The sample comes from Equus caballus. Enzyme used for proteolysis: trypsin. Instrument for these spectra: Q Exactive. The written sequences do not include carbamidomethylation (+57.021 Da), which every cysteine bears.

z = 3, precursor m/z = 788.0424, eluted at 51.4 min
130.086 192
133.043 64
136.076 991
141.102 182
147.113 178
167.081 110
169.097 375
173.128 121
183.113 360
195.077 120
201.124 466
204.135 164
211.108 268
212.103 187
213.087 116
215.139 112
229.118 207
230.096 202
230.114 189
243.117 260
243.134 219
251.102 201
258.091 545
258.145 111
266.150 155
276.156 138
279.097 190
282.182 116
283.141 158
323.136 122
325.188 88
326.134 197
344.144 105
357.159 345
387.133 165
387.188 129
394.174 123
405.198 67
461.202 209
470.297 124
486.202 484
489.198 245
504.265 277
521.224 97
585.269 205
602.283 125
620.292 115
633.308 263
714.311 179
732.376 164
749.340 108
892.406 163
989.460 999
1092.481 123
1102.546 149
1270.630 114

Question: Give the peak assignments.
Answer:
- 130.09: y1-NH3
- 133.04: imm. C(cam)
- 136.08: imm. Y
- 141.10: internal PA-CO
- 147.11: y1
- 169.10: internal PA
- 201.12: a2
- 211.11: b2-H2O
- 212.10: internal NP
- 215.14: internal LE-CO
- 229.12: b2
- 230.10: internal PC-CO
- 230.11: internal TQ
- 243.13: internal LE
- 251.10: internal DY-CO
- 258.09: internal PC
- 258.15: y2-H2O
- 276.16: y2
- 279.10: internal DY
- 282.18: internal PAL
- 283.14: internal NPA
- 326.13: b3-H2O
- 344.14: b3
- 357.16: internal PCV
- 387.19: y3-H2O
- 405.20: y3
- 486.20: internal PCVE
- 489.20: b4-H2O
- 504.27: y4
- 521.22: internal DYLE
- 585.27: internal PCVEV
- 602.28: b5-H2O
- 620.29: b5
- 633.31: y5
- 714.31: internal PCVEVE
- 732.38: y6
- 749.34: b6
- 892.41: y7
- 989.46: y8
- 1092.48: b9
- 1102.55: y9
- 1270.63: y11

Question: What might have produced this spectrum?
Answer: EVDYLETQNPALPCVEVEEK [confident, 99%]

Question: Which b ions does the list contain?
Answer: b2, b3, b5, b6 and b9.

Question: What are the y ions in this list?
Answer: y1, y2, y3, y4, y5, y6, y7, y8, y9 and y11.

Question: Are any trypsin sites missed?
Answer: No site was missed.

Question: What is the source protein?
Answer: Olfactomedin like 3 (OLFML3, A0A5F5PWX1), residues 73 to 92.